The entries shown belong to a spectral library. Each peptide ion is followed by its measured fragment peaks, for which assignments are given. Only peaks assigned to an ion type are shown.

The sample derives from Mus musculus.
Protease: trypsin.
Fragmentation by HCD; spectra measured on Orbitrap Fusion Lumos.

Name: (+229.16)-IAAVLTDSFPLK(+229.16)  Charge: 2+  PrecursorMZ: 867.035
120.081 [2.8] "F immonium" | 230.170 [70.0] "intact tag" |
242.150 [2.7] "int. AAV" | 315.260 [25.6] "a1" |
343.255 [35.1] "b1" | 376.276 [43.6] "y1" |
386.297 [5.0] "a2" | 414.292 [40.9] "b2" |
457.334 [8.3] "a3" | 485.329 [73.1] "b3" |
489.360 [4.7] "y2" | 556.403 [9.2] "a4" |
584.398 [60.1] "b4" | 586.413 [100.0] "y3" |
669.487 [2.2] "a5" | 697.482 [30.3] "b5" |
733.482 [16.4] "y4" | 780.519 [1.8] "b6-H2O" |
798.529 [10.2] "b6" | 802.503 [1.8] "y5-H2O" |
820.514 [35.4] "y5" | 858.030 [3.3] "precursor-H2O^2+" |
895.545 [2.6] "b7-H2O" | 913.556 [34.7] "b7" |
935.540 [11.4] "y6" | 972.593 [3.5] "a8" |
982.578 [11.1] "b8-H2O" | 1000.588 [23.7] "b8" |
1018.577 [1.9] "y7-H2O" | 1036.588 [19.6] "y7" |
1119.661 [9.4] "a9" | 1129.646 [15.0] "b9-H2O" |
1131.661 [1.8] "y8-H2O" | 1147.656 [8.5] "b9" |
1149.672 [20.4] "y8" | 1248.741 [8.7] "y9" |
1319.778 [6.9] "y10" | 1357.794 [2.2] "b11" |
1390.815 [12.4] "y11"
Estimated probability: 99%

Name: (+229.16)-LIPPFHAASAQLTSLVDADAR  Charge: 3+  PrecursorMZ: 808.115
120.081 [6.1] "F immonium" | 158.092 [2.9] "y1-NH3" |
175.119 [13.1] "y1" | 181.108 [3.8] "int. HA-CO" |
209.103 [9.7] "int. HA" | 229.129 [3.5] "y2-NH3" |
230.170 [20.6] "intact tag" | 246.156 [69.9] "y2" |
315.259 [7.8] "a1" | 342.181 [3.7] "int. PPF" |
343.254 [35.6] "b1" | 428.343 [8.3] "a2" |
432.220 [25.2] "y4" | 456.338 [100.0] "b2" |
467.789 [37.6] "b6^2+" | 479.240 [5.1] "int. PPFH" |
503.308 [22.6] "b7^2+" | 530.220 [3.4] "y5-NH3" |
538.827 [14.7] "b8^2+" | 547.247 [4.3] "y5" |
553.391 [5.2] "b3" | 573.337 [14.4] "b9-H2O^2+" |
582.342 [6.5] "b9^2+" | 582.843 [6.9] "b9^2+ M+1" |
608.855 [6.1] "b10-H2O^2+" | 609.357 [8.2] "b10-H2O^2+ M+1" |
646.316 [5.9] "y6" | 681.890 [4.9] "b11^2+" |
759.399 [4.9] "y7" | 769.517 [16.3] "a5" |
797.512 [91.0] "b5" | 846.430 [10.5] "y8" |
934.571 [3.2] "b6" | 947.478 [24.2] "y9" |
1060.562 [16.4] "y10" | 1170.608 [2.8] "y11-H2O" |
1171.603 [5.0] "y11-NH3" | 1188.620 [11.5] "y11" |
1259.658 [8.6] "y12" | 1260.660 [10.1] "y12 M+1" |
1346.690 [14.6] "y13" | 1347.692 [19.2] "y13 M+1" |
1417.727 [16.2] "y14" | 1418.729 [21.7] "y14 M+1" |
1471.750 [3.3] "y15-NH3" | 1488.764 [12.1] "y15" |
1489.766 [17.5] "y15 M+1"
Estimated probability: 99%

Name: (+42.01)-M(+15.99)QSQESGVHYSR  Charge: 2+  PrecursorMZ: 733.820
175.119 [30.9] "y1" | 190.053 [71.3] "b1" |
198.087 [13.4] "int. QS-H2O" | 216.098 [31.3] "int. QS" |
262.151 [32.3] "y2" | 301.129 [21.5] "int. HY" |
318.111 [23.9] "b2" | 345.139 [15.6] "int. SQE" |
381.188 [17.5] "int. SGVH" | 425.214 [47.9] "y3" |
562.273 [51.8] "y4" | 718.362 [35.2] "y6" |
787.382 [18.4] "y7-H2O" | 805.395 [99.5] "y7" |
934.436 [83.9] "y8" | 1045.469 [57.2] "y9-NH3" |
1062.495 [51.8] "y9" | 1131.515 [22.0] "y10-H2O" |
1149.529 [100.0] "y10" | 1260.557 [27.9] "y11-NH3" |
1277.586 [37.1] "y11"
Estimated probability: 99%

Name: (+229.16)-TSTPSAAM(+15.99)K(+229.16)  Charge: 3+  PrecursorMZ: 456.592
157.097 [4.1] "int. PS-CO" | 167.081 [9.1] "int. PS-H2O" |
185.092 [3.9] "int. PS" | 230.160 [22.4] "y2-CH4SO^2+" |
230.170 [36.2] "intact tag" | 262.159 [7.5] "y2^2+" |
265.678 [19.4] "y3-CH4SO^2+" | 297.678 [3.4] "y3^2+" |
303.223 [4.5] "a1" | 331.218 [10.4] "b1" |
376.276 [66.0] "y1" | 390.254 [3.1] "a2" |
400.239 [6.7] "b2-H2O" | 418.250 [22.4] "b2" |
459.313 [49.2] "y2-CH4SO" | 491.302 [18.4] "a3" |
501.287 [19.7] "b3-H2O" | 519.297 [100.0] "b3" |
523.311 [20.1] "y2" | 530.350 [44.6] "y3-CH4SO" |
594.348 [11.7] "y3" | 601.387 [11.2] "y4-CH4SO" |
665.385 [6.1] "y4" | 675.387 [11.2] "a5" |
685.371 [45.4] "b5-H2O" | 688.419 [11.8] "y5-CH4SO" |
703.382 [32.6] "b5" | 746.424 [13.7] "a6" |
752.418 [3.3] "y5" | 756.408 [3.5] "b6-H2O" |
774.418 [14.3] "b6"
Estimated probability: 99%

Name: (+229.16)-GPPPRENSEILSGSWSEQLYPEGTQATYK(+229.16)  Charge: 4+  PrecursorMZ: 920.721
136.076 [24.4] "Y immonium" | 159.091 [33.9] "W immonium" |
199.108 [9.6] "int. PE-CO" | 217.082 [10.7] "int. SE" |
227.102 [10.6] "int. PE" | 230.170 [39.5] "intact tag" |
284.124 [12.2] "int. PEG" | 287.192 [11.0] "b1" |
345.140 [7.0] "int. SEQ" | 376.276 [51.0] "y1" |
539.339 [29.2] "y2" | 597.309 [22.1] "b9^2+" |
603.322 [9.2] "y9-H2O^2+" | 612.327 [14.8] "y9^2+" |
640.387 [40.6] "y3" | 653.852 [26.2] "b10^2+" |
710.393 [33.4] "b11^2+" | 711.424 [34.7] "y4" |
753.910 [13.0] "b12^2+" | 754.411 [18.7] "b12^2+ M+1" |
782.420 [23.4] "b13^2+" | 816.931 [29.7] "b14-H2O^2+" |
825.936 [58.8] "b14^2+" | 839.482 [14.3] "y5" |
909.969 [7.4] "b15-H2O^2+" | 910.472 [9.0] "b15-H2O^2+ M+1" |
918.975 [13.0] "b15^2+" | 940.530 [6.6] "y6" |
953.486 [17.9] "b16-H2O^2+" | 953.987 [23.3] "b16-NH3^2+" |
962.492 [16.3] "b16^2+" | 962.993 [27.8] "b16^2+ M+1" |
997.553 [25.9] "y7" | 1018.008 [12.8] "b17-H2O^2+" |
1027.014 [30.9] "b17^2+" | 1027.515 [45.9] "b17^2+ M+1" |
1091.042 [44.6] "b18^2+" | 1126.594 [13.2] "y8" |
1205.635 [14.4] "y9-H2O" | 1223.647 [100.0] "y9" |
1306.696 [6.8] "b10" | 1386.709 [12.3] "y10" |
1419.779 [9.0] "b11"
Estimated probability: 99%